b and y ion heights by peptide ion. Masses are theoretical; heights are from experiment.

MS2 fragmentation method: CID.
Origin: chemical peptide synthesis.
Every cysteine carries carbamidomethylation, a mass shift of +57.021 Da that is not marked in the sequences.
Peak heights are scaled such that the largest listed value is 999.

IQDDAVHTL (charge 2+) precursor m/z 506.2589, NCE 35
233.150,30 (y2+)
242.150,310 (b2+)
357.177,30 (b3+)
370.208,100 (y3+)
385.688,10 (y7++)
390.188,30 (b7++)
440.712,490 (b8++)
449.717,350 (y8++)
469.277,110 (y4+)
472.204,40 (b4+)
540.314,50 (y5+)
543.241,80 (b5+)
642.309,20 (b6+)
655.341,30 (y6+)
770.368,999 (y7+)
779.368,40 (b7+)
880.416,50 (b8+)
898.427,30 (y8+)

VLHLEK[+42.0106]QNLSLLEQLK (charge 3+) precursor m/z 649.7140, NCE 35
260.197,10 (y2+)
350.219,10 (b3+)
372.237,20 (y6++)
381.729,10 (b6++)
388.255,40 (y3+)
415.753,20 (y7++)
445.758,50 (b7++)
463.303,20 (b4+)
472.295,30 (y8++)
502.780,230 (b8++)
517.298,260 (y4+)
529.316,100 (y9++)
559.322,999 (b9++)
592.345,30 (b5+)
593.346,100 (y10++)
602.838,350 (b10++)
630.382,360 (y5+)
659.380,110 (b11++)
678.398,20 (y11++)
715.922,140 (b12++)
743.466,280 (y6+)
762.451,30 (b6+)
780.443,60 (b13++)
830.498,719 (y7+)
844.473,60 (b14++)
890.509,40 (b7+)
901.015,180 (b15++)
943.582,60 (y8+)
1004.552,40 (b8+)
1057.625,30 (y9+)
1117.636,20 (b9+)

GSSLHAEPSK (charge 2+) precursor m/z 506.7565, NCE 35
234.145,97 (y2+)
241.622,153 (b5++)
277.140,42 (b6++)
331.198,999 (y3+)
334.672,28 (y6++)
345.177,42 (b4+)
390.188,83 (b8++)
391.214,111 (y7++)
433.704,97 (b9++)
434.730,680 (y8++)
460.240,208 (y4+)
478.246,236 (y9++)
482.236,347 (b5+)
531.277,444 (y5+)
553.273,139 (b6+)
668.336,846 (y6+)
682.315,777 (b7+)
779.368,55 (b8+)
781.420,139 (y7+)
866.400,291 (b9+)
868.452,111 (y8+)

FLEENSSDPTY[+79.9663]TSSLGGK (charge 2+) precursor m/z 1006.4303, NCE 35
374.240,40 (y4+)
390.202,30 (b3+)
461.272,50 (y5+)
519.245,50 (b4+)
545.744,30 (y10++)
548.304,100 (y6+)
633.288,70 (b5+)
649.352,320 (y7+)
690.290,10 (y13++)
720.320,70 (b6+)
747.311,20 (y14++)
807.352,50 (b7+)
811.833,70 (y15++)
876.356,140 (y16++)
892.381,90 (y8+)
922.379,360 (b8+)
932.896,30 (y17++)
993.429,20 (y9+)
1090.482,999 (y10+)
1120.479,30 (b10+)
1205.509,300 (y11+)
1292.541,240 (y12+)
1363.509,140 (b11+)
1379.573,180 (y13+)
1464.557,40 (b12+)
1493.616,130 (y14+)
1551.589,20 (b13+)
1622.658,30 (y15+)
1638.621,20 (b14+)
1751.705,80 (y16+)
1808.726,10 (b16+)

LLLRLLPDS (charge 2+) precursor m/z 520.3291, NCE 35
227.175,20 (b2+)
318.130,589 (y3+)
407.245,20 (y7++)
410.294,50 (b7++)
431.214,40 (y4+)
463.787,20 (y8++)
467.808,90 (b8++)
496.361,20 (b4+)
609.445,40 (b5+)
700.399,10 (y6+)
722.529,999 (b6+)
813.483,70 (y7+)
934.608,10 (b8+)

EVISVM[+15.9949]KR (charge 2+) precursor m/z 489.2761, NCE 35
175.119,118 (y1+)
229.118,263 (b2+)
303.214,92 (y2+)
318.679,145 (y5++)
342.202,53 (b3+)
375.221,999 (y6++)
402.220,13 (b7++)
424.755,237 (y7++)
429.234,53 (b4+)
450.249,210 (y3+)
528.303,13 (b5+)
549.318,197 (y4+)
636.350,749 (y5+)
749.434,447 (y6+)
803.433,26 (b7+)

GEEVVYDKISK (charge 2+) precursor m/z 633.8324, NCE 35
187.071,90 (b2+)
234.145,70 (y2+)
316.114,230 (b3+)
347.229,70 (y3+)
377.211,10 (y6++)
415.182,220 (b4+)
426.745,40 (y7++)
475.324,250 (y4+)
476.279,200 (y8++)
514.251,130 (b5+)
540.800,410 (y9++)
560.780,10 (b10++)
590.351,210 (y5+)
605.322,60 (y10++)
677.314,50 (b6+)
753.414,999 (y6+)
792.341,90 (b7+)
852.483,999 (y7+)
920.436,40 (b8+)
951.551,260 (y8+)
1033.520,180 (b9+)
1080.594,90 (y9+)
1120.552,90 (b10+)